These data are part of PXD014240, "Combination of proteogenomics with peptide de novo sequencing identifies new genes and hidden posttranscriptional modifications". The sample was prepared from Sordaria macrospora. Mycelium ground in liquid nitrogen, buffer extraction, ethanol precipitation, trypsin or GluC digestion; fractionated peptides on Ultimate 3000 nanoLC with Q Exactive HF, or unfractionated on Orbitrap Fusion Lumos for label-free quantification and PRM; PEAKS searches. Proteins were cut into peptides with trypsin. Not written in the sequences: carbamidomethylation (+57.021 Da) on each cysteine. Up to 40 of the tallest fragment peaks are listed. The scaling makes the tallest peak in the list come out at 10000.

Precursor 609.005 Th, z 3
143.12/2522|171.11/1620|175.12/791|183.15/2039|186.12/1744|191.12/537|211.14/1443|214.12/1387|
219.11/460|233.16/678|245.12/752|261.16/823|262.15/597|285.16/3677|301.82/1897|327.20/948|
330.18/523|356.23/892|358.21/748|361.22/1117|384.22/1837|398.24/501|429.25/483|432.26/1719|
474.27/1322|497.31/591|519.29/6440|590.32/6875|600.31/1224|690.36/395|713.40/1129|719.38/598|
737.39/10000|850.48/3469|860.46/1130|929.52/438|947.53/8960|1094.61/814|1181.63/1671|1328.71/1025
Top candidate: AVNVLFSFPLFASAVSR
Est. probability: 99%
Modified residues: none
Monoisotopic mass: 1823.9934 Da
Matched intensity: 91%
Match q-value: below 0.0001
Taxon: Sordaria macrospora
Stretches of unproven order: A1-V2, S7-F8
Annotated peaks:
143.12/2522 <a_2>|171.11/1620 <b_2>|175.12/791 <y_1>|183.15/2039 <int(PL-CO)>|186.12/1744 <int(VN-CO)>|191.12/537 <int(FA-CO)>|211.14/1443 <int(PL)>|214.12/1387 <int(VN)>|
219.11/460 <int(FA)>|233.16/678 <int(LF-CO)>|245.12/752 <y_2-NH3>|261.16/823 <int(LF)>|262.15/597 <y_2>|285.16/3677 <b_3>|301.82/1897 <unassigned>|327.20/948 <int(NVL)>|
330.18/523 <unassigned>|356.23/892 <a_4>|358.21/748 <int(FPL)>|361.22/1117 <y_3>|384.22/1837 <b_4>|398.24/501 <unassigned>|429.25/483 <int(PLFA)>|432.26/1719 <y_4>|
474.27/1322 <y_9^2>|497.31/591 <b_5>|519.29/6440 <y_5>|590.32/6875 <y_6>|600.31/1224 <unassigned>|690.36/395 <unassigned>|713.40/1129 <b_7-H2O>|719.38/598 <y_7-H2O>|
737.39/10000 <y_7>|850.48/3469 <y_8>|860.46/1130 <unassigned>|929.52/438 <y_9-H2O>|947.53/8960 <y_9>|1094.61/814 <unassigned>|1181.63/1671 <y_11>|1328.71/1025 <y_12>